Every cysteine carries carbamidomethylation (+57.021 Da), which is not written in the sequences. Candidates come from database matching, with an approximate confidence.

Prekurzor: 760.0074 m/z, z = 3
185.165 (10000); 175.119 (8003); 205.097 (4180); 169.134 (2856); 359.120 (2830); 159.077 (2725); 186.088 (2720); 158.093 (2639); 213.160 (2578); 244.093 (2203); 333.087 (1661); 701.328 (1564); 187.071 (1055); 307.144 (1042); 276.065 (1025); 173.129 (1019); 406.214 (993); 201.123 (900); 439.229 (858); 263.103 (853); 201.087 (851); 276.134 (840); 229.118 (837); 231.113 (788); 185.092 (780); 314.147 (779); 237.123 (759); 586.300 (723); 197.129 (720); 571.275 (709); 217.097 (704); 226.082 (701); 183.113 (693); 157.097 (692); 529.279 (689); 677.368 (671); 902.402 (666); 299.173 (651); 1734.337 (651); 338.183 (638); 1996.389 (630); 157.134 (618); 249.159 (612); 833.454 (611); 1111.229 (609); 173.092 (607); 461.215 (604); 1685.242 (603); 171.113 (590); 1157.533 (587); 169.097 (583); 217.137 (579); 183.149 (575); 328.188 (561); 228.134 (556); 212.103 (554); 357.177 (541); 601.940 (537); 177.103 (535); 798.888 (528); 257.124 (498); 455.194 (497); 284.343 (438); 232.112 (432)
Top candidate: VIDAGDLVFDCGDAEDFTYR
Conf.: highly likely, 90%
Modified residues: only the fixed ones; Calculated monoisotopic mass: 2276.9896 Da; Mass error: +4.7 ppm; Protein: Agmatinase (speB, A0A191W8A9); Location: 85-104; Observed mass: 2277.000 Da
Ion assignments: {"175.119": "y1", "338.183": "y2", "439.229": "y3", "586.300": "y4", "701.328": "y5", "213.160": "b2", "328.188": "b3", "571.275": "b6", "158.093": "y1-NH3", "185.165": "a2", "244.093": "int. DAG", "333.087": "int. DCG", "357.177": "int. IDAG", "359.120": "int. DAGD"}
Probable second peptide in the scan: FGANAILGVSLAVCK (2+, m/z 760.42): b2 205.097, b3 276.134, y2 307.144, y3 406.214, b5 461.215, y6 677.368, y8 833.454

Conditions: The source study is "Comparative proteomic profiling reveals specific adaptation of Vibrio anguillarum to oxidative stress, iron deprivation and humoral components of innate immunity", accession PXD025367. Derived from Vibrio anguillarum. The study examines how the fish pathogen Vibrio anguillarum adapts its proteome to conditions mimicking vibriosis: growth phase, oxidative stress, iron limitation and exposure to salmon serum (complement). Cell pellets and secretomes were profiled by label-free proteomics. Cultures in LB with 2% salt (LBs20) at 25°C harvested at several OD600 values or grown in M9va with salmon serum; pellet and secretome separated, bead homogenization, TCA precipitation, trypsin digestion, nanoLC-MS/MS on Ultimate 3000 with Q Exactive. The protease here was trypsin. Fragmentation: HCD; instrument: Q Exactive.